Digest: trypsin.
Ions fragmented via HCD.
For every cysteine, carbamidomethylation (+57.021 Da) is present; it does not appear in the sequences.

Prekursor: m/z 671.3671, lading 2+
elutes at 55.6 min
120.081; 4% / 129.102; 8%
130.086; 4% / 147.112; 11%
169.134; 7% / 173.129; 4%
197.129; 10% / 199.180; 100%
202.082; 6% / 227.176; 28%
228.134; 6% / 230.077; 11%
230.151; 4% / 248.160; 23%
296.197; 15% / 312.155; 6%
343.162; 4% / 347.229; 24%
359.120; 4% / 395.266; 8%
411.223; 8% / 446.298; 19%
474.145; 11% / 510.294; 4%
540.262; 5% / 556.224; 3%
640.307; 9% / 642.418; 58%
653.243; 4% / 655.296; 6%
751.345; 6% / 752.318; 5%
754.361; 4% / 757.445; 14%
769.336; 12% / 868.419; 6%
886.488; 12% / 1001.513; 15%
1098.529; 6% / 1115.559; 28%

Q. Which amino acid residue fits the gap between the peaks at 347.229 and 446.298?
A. That is a gap of 99.069, so it matches valine (V) (residue mass 99.068).

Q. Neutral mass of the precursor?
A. Multiplying (m/z − 1.00728) by 2 gives a neutral mass of 1340.720 Da.

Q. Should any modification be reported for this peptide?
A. No, nothing to report.

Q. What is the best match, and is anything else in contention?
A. LLNDEDPVVVTK
Certainty: very strong

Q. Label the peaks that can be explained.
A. 199.180: a2, 642.418: y6, 1115.559: y10, 227.176: b2, 347.229: y3, 248.160: y2, 446.298: y4, 296.197: int. PVV, 1001.513: y9, 757.445: y7, 886.488: y8, 147.112: y1, 474.145: int. NDED, 230.077: int. ND, 197.129: int. PV, 411.223: int. DPVV, 395.266: int. PVVV, 129.102: y1-H2O, 169.134: int. PV-CO, 228.134: int. LN, 1098.529: y10-NH3, 312.155: int. DPV, 202.082: int. ND-CO, 343.162: int. LND, 230.151: y2-H2O, 130.086: y1-NH3, 359.120: int. NDE

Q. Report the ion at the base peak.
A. m/z 199.180 is assigned as a2, that is, the first 2 residues (LL), charge 1+, minus CO.

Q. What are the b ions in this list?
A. b2.